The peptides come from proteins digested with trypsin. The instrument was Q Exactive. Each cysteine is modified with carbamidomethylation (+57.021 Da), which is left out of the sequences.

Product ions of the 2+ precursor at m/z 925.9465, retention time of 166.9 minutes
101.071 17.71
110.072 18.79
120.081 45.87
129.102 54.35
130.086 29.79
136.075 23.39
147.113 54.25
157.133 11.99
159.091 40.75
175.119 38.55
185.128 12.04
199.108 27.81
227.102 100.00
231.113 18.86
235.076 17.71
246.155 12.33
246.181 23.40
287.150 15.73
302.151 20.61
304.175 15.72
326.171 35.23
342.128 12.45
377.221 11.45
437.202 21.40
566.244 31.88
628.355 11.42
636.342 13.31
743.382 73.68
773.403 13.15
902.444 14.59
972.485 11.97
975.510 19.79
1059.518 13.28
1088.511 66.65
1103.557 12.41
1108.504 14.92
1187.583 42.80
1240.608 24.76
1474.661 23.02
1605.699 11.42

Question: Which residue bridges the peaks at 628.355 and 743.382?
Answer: A residue mass of 115.027, that of aspartate (D), matches the observed gap of 115.027.

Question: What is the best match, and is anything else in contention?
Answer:
1. FRNPIDGATSWNDMVK (prob. 0.99)

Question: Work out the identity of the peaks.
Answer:
y1: 147.113
y2: 246.181
y3: 377.221
y10: 1108.504
b2: 304.175
b5: 628.355
b6: 743.382
b9: 972.485
b10: 1059.518
b13: 1474.661
b14: 1605.699
y1-H2O: 129.102
y1-NH3: 130.086
b2-NH3: 287.150
internal PID: 326.171
F immonium: 120.081
W immonium: 159.091

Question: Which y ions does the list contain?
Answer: y1, y2, y3 and y10.

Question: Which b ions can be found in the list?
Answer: b2, b5, b6, b9, b10, b13 and b14.

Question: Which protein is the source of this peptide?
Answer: Glutamate--tRNA ligase (gltX, Q7WFA9), residues 165 to 180.

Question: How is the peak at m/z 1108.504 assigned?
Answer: That's y10 at m/z 1108.504, in other words the last 10 residues (GATSWNDMVK), charge 1+.